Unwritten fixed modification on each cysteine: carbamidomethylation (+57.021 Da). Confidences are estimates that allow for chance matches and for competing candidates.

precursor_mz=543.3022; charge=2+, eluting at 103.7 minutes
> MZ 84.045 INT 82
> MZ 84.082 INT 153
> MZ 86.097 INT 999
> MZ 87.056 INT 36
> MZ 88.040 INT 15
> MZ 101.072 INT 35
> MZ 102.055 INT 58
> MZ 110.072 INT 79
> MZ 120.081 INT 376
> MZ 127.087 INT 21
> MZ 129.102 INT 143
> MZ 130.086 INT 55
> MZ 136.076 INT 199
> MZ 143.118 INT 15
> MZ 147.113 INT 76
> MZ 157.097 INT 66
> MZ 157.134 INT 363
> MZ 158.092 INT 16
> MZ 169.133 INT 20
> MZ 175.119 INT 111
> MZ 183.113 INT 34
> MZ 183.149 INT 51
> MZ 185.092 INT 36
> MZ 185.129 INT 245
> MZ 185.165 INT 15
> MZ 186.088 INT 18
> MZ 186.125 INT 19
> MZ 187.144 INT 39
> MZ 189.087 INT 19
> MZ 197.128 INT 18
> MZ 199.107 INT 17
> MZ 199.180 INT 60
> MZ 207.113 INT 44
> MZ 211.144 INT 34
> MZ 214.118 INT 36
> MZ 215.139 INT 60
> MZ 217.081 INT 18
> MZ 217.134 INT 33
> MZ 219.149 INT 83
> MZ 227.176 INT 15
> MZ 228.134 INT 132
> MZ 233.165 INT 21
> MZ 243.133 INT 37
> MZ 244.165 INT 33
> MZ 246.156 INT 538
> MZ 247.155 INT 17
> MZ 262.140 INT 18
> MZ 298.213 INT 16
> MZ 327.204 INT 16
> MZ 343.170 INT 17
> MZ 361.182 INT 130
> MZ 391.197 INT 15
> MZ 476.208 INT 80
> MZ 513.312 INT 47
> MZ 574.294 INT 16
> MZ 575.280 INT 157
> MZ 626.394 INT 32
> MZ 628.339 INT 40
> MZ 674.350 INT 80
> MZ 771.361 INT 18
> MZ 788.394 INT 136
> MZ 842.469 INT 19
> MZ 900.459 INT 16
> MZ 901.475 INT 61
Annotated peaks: y1 +R at 175.119; y2 +A at 246.156; y3 +N(+0.98) at 361.182; y4 +D at 476.208; y5 +V at 575.280; y6 +V at 674.350; y7 +N at 788.394; y8 +L at 901.475; b2 +AL at 185.129; b3 +L at 298.213; y1-NH3 at 158.092; y3-H2O at 343.170; y7-NH3 at 771.361; a2 at 157.134; int(NV-CO) at 186.125; int(LL-CO) at 199.180; int(NV) at 214.118; int(LL) at 227.176; int(LN) at 228.134; int(LNV) at 327.204; immonium L/I at 86.097; immonium N at 87.056; immonium D at 88.040
Possible sequences: {"ALLNVVDN(+0.98)AR": "99%"}
Modified residues: deamidation on N8; Error: +2.0 ppm; Backbone bonds with an ion: 8 of 9; Protein: 5'-3' exonuclease PLD3 (PLD3, Q8IV08); Residues: 310-319; Taxon: Homo sapiens; Observed mass: 1084.590 Da; Order not shown by the fragments: A1-L2

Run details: In terms of species, the sample is from Homo sapiens. The protein sample was treated with trypsin for digestion. Fragmentation | HCD.